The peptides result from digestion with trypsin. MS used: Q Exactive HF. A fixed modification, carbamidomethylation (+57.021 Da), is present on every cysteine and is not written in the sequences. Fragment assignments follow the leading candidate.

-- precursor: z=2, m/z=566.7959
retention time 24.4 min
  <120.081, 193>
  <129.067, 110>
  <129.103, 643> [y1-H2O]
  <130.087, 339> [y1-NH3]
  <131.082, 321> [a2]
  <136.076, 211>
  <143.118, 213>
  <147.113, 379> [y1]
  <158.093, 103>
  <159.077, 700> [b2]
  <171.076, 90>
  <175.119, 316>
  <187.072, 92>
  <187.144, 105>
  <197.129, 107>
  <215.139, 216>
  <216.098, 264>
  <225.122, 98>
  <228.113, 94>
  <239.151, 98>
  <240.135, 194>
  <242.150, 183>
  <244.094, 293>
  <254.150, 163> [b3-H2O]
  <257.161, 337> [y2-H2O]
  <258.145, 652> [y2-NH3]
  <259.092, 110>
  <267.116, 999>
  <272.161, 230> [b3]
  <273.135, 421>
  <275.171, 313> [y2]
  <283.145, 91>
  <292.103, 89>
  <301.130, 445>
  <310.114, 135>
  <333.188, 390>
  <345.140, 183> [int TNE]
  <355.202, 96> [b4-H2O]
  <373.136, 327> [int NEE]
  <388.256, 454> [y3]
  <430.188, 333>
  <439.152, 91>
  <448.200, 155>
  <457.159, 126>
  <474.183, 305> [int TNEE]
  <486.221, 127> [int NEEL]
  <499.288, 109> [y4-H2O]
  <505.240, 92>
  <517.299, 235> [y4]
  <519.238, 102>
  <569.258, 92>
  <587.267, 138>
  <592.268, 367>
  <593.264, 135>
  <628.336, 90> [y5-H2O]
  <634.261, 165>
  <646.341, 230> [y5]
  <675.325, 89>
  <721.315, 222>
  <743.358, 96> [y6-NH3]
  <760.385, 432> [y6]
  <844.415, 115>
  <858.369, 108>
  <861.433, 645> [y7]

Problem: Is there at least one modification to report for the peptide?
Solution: None.

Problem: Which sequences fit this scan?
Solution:
1) TGLTNEELQK - 0.99

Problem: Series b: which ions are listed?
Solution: b2 and b3.

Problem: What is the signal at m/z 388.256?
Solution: The peak at m/z 388.256 comes from y3, that is, the last 3 residues (LQK), charge 1+.

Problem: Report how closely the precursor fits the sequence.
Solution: +0.1 ppm, based on a calculated m/z of 566.7959.

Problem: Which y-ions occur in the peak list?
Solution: y1, y2, y3, y4, y5, y6 and y7.